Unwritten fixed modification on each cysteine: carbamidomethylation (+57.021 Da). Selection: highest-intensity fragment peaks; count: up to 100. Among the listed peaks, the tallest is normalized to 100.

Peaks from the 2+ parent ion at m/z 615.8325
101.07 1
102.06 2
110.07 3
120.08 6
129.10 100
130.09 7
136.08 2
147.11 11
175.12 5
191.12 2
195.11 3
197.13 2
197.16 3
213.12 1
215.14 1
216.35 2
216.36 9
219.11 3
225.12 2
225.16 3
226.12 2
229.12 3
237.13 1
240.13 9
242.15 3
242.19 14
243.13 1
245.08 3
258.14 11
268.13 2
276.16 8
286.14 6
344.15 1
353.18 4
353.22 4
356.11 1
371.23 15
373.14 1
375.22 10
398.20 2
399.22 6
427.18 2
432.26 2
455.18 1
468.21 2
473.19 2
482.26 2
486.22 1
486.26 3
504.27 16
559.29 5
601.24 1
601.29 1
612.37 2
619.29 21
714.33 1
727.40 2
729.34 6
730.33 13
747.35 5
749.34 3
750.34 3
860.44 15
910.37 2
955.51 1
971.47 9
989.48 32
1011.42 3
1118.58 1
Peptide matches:
1) LKELQN(deam)EVEK	confident
PTMs: deamidation on N6; Error: +0.1 ppm; Matched intensity: 77%; Cleavages seen: 9 of 9; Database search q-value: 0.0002; Neutral mass: 1229.650 Da
Fragment assignments: 147.11 -> y1 +K; 276.16 -> y2 +E; 375.22 -> y3 +V; 504.27 -> y4 +E; 619.29 -> y5 +N(deam); 747.35 -> y6 +Q; 860.44 -> y7 +L; 989.48 -> y8 +E; 559.29 -> y9 2+ +K; 242.19 -> b2 +LK; 371.23 -> b3 +E; 612.37 -> b5 +LQ; 727.40 -> b6 +N(deam); 955.51 -> b8 +EV; 129.10 -> y1-H2O; 130.09 -> y1-NH3; 258.14 -> y2-H2O; 486.26 -> y4-H2O; 601.29 -> y5-H2O; 729.34 -> y6-H2O; 730.33 -> y6-NH3; 971.47 -> y8-H2O; 225.16 -> b2-NH3; 353.22 -> b3-H2O; 215.14 -> internal-EL-CO; 225.12 -> internal-EL-H2O; 229.12 -> internal-EV; 242.15 -> internal-LQ; 243.13 -> internal-EL; 245.08 -> internal-N(deam)E; 344.15 -> internal-N(deam)EV; 373.14 -> internal-QN(deam)E; 473.19 -> internal-N(deam)EVE; 486.22 -> internal-ELQN(deam); 101.07 -> imm(Q); 102.06 -> imm(E)

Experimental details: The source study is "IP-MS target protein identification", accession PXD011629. Cleavage enzyme: trypsin. The method of fragmentation was HCD.